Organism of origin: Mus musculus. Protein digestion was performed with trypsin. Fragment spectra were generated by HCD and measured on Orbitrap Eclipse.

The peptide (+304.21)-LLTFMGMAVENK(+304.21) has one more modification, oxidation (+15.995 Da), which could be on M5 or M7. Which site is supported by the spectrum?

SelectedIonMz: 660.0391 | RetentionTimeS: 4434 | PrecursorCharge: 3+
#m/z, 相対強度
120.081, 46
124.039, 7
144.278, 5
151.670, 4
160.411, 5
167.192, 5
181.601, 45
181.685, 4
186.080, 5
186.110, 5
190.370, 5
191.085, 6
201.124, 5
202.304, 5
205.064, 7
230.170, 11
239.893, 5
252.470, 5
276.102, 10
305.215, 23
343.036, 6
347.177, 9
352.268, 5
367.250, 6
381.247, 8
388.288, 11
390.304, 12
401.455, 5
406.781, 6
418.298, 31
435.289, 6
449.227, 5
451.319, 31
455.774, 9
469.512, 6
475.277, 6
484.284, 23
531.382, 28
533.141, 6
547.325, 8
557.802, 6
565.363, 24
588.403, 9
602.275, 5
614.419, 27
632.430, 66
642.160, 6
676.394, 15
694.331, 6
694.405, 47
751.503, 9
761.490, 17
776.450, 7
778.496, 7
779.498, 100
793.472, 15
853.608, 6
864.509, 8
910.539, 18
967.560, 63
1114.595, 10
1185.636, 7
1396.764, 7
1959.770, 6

Site assignment: M7 ((+304.21)-LLTFMGM(+15.99)AVENK(+304.21)). Modification at M7 explains b5 at 910.539 and b6 at 967.560; modification at M5 does not.

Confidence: almost certain, 99%
Peak assignments: 779.50 is b4 | 632.43 is b3 | 967.56 is b6 | 694.41 is y3 | 120.08 is Imm-F | 418.30 is b1 | 451.32 is y1 | 531.38 is b2 | 614.42 is b3-H2O | 565.36 is y2 | 305.22 is whole tag | 910.54 is b5 | 761.49 is b4-H2O | 793.47 is y4 | 676.39 is y3-H2O | 390.30 is a1 | 276.10 is internal GM(+15.99)A | 1114.60 is b7 | 751.50 is a4 | 864.51 is y5 | 776.45 is y4-NH3 | 1185.64 is b8 | 205.06 is internal GM(+15.99)